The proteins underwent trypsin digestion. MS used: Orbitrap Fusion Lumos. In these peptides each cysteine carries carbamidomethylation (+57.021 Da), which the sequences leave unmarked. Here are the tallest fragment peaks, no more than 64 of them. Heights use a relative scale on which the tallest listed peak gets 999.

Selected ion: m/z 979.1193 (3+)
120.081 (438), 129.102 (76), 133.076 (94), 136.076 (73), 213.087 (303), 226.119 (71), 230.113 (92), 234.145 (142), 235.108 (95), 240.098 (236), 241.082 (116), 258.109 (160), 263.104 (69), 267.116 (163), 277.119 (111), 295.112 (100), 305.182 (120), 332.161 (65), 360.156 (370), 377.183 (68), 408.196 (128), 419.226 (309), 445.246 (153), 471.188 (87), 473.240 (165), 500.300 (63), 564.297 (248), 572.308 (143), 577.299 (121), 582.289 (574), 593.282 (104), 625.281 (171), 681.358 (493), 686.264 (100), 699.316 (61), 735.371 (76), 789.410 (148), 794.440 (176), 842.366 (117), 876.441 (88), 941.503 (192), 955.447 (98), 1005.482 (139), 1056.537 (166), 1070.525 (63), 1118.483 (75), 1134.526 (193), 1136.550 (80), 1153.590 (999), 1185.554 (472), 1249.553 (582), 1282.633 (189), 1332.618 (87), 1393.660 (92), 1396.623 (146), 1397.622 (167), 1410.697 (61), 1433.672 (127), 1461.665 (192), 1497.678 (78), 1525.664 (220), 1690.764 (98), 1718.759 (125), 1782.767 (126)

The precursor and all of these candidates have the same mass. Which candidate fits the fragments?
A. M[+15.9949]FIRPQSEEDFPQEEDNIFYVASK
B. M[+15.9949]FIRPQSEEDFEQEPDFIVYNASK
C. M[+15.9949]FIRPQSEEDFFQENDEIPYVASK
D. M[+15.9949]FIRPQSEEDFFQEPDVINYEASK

Best fit: B
Matches (b and y ions) = 15 for A, 24 for B, 12 for C and 12 for D.

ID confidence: 99%
Fragment matches: 120.081 (imm. F), 129.102 (y1-H2O), 136.076 (imm. Y), 213.087 (internal PD), 226.119 (internal PQ), 230.113 (internal EQ-CO), 234.145 (y2), 235.108 (internal DF-CO), 240.098 (internal EQ-H2O), 258.109 (internal EQ), 263.104 (internal DF), 267.116 (a2), 277.119 (internal FE), 295.112 (b2), 305.182 (y3), 360.156 (internal PDF), 377.183 (internal VYN), 408.196 (b3), 419.226 (y4), 473.240 (internal PDFI), 500.300 (b4-CH4SO), 564.297 (b4), 572.308 (internal PDFIV), 577.299 (y10++), 582.289 (y5), 625.281 (b10++), 681.358 (y6), 686.264 (internal PQSEED), 735.371 (internal PDFIVY), 789.410 (b6), 794.440 (y7), 876.441 (b7), 941.503 (y8), 1005.482 (b8), 1056.537 (y9), 1070.525 (b9-CH4SO), 1134.526 (b9), 1153.590 (y10), 1185.554 (b10-CH4SO), 1249.553 (b10), 1282.633 (y11), 1332.618 (b11-CH4SO), 1393.660 (y12-NH3), 1396.623 (b11), 1397.622 (b11 isotope), 1410.697 (y12), 1461.665 (b12-CH4SO), 1497.678 (a12), 1525.664 (b12), 1718.759 (b14-CH4SO), 1782.767 (b14)